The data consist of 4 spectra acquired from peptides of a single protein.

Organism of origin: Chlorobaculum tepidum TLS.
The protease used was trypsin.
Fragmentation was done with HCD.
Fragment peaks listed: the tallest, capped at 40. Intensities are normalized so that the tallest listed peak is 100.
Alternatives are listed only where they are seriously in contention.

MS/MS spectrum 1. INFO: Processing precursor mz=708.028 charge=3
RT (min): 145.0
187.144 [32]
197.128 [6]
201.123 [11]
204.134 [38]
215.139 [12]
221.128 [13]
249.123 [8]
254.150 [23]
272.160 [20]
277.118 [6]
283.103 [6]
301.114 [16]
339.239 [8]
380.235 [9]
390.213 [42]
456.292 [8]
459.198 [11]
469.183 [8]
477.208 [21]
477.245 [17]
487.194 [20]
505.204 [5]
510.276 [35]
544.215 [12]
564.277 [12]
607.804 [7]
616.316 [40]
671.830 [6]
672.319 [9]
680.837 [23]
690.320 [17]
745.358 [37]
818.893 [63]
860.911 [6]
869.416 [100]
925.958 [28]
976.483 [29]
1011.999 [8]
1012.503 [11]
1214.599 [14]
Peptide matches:
1) VATLTFEEPDMERFPALR (near certain)
Peaks accounted for: 456.29 is y4 | 380.24 is y6(2+) | 510.28 is y8(2+) | 616.32 is y10(2+) | 680.84 is y11(2+) | 745.36 is y12(2+) | 818.89 is y13(2+) | 869.42 is y14(2+) | 925.96 is y15(2+) | 976.48 is y16(2+) | 1012.00 is y17(2+) | 272.16 is b3 | 1214.60 is y10-NH3 | 607.80 is y10-NH3(2+) | 671.83 is y11-H2O(2+) | 672.32 is y11-NH3(2+) | 860.91 is y14-NH3(2+) | 254.15 is b3-H2O | 187.14 is int(TL-CO) | 197.13 is int(TL-H2O) | 215.14 is int(TL) | 221.13 is int(TF-CO) | 249.12 is int(TF) | 277.12 is int(FE) | 1012.50 is y17(2+) iso1

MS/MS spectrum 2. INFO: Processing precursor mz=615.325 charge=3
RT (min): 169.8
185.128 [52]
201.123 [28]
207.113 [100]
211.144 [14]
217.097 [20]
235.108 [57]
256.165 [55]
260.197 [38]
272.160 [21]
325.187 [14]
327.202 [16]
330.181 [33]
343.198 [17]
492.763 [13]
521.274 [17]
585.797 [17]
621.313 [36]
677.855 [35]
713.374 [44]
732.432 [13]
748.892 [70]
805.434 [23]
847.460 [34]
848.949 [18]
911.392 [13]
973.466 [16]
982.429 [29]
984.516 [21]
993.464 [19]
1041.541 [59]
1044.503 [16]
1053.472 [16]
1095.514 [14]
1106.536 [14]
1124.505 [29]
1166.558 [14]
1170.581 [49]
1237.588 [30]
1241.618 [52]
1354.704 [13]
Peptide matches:
1) FSIAALAEGHDVEMLLK (near certain)
Peaks accounted for: 260.20 is y2 | 732.43 is y6 | 847.46 is y7 | 984.52 is y8 | 492.76 is y8(2+) | 1041.54 is y9 | 521.27 is y9(2+) | 1170.58 is y10 | 585.80 is y10(2+) | 1241.62 is y11 | 621.31 is y11(2+) | 1354.70 is y12 | 677.86 is y12(2+) | 713.37 is y13(2+) | 748.89 is y14(2+) | 805.43 is y15(2+) | 848.95 is y16(2+) | 235.11 is b2 | 217.10 is b2-H2O | 330.18 is b3-H2O | 207.11 is a2 | 185.13 is int(IA) | 201.12 is int(SI) | 256.17 is int(IAA) | 272.16 is int(SIA) | 327.20 is int(AALA) | 343.20 is int(SIAA)

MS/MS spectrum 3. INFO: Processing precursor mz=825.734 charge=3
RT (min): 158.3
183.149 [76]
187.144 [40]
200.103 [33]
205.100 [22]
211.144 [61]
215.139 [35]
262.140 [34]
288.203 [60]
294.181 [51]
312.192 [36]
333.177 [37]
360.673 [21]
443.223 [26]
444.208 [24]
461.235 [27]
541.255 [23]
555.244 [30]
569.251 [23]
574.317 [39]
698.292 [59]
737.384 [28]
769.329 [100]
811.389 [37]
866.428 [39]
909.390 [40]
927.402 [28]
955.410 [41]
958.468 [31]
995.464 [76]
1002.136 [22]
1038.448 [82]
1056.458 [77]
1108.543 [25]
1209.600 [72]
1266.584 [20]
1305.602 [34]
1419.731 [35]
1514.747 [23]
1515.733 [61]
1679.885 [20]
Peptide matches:
1) TMQAHEAWTPITLEEYLQADK (near certain)
Peaks accounted for: 262.14 is y2 | 333.18 is y3 | 461.24 is y4 | 574.32 is y5 | 737.38 is y6 | 866.43 is y7 | 995.46 is y8 | 1108.54 is y9 | 1209.60 is y10 | 1419.73 is y12 | 569.25 is b5 | 698.29 is b6 | 769.33 is b7 | 955.41 is b8 | 1056.46 is b9 | 1266.58 is b11 | 443.22 is y4-H2O | 444.21 is y4-NH3 | 1038.45 is b9-H2O | 205.10 is a2 | 541.26 is a5 | 183.15 is int(PI-CO) | 187.14 is int(IT-CO) | 200.10 is int(QA) | 211.14 is int(PI) | 215.14 is int(IT) | 294.18 is int(TPI-H2O) | 312.19 is int(TPI)

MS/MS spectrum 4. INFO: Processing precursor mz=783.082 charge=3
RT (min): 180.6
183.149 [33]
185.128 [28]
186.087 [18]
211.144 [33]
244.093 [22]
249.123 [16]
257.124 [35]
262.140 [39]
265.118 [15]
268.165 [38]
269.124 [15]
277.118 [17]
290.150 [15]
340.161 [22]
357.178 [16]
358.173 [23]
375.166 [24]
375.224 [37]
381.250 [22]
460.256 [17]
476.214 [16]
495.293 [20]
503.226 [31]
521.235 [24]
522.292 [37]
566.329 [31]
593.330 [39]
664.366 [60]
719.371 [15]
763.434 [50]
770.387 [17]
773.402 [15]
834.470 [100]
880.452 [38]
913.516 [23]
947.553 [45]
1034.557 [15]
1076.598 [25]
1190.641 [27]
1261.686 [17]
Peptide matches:
1) AGQTYPAVLNAANEIAVAAFLDK (near certain)
Peaks accounted for: 262.14 is y2 | 375.22 is y3 | 522.29 is y4 | 593.33 is y5 | 664.37 is y6 | 763.43 is y7 | 834.47 is y8 | 947.55 is y9 | 1076.60 is y10 | 1190.64 is y11 | 1261.69 is y12 | 257.12 is b3 | 358.17 is b4 | 521.24 is b5 | 340.16 is b4-H2O | 503.23 is b5-H2O | 770.39 is b8-H2O | 185.13 is int(IA) | 186.09 is int(GQ) | 244.09 is int(NE) | 265.12 is int(TY) | 268.17 is int(PAV) | 290.15 is int(AAF) | 357.18 is int(NEI) | 381.25 is int(PAVL) | 495.29 is int(PAVLN) | 566.33 is int(PAVLNA)

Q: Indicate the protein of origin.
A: 1-deoxy-D-xylulose 5-phosphate reductoisomerase (dxr, Q8KG43).

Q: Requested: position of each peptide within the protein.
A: FSIAALAEGHDVEMLLK (28-44), VATLTFEEPDMERFPALR (290-307), AGQTYPAVLNAANEIAVAAFLDK (315-337), TMQAHEAWTPITLEEYLQADK (351-371).

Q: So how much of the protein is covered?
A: 21% coverage, from 79 of 382 residues.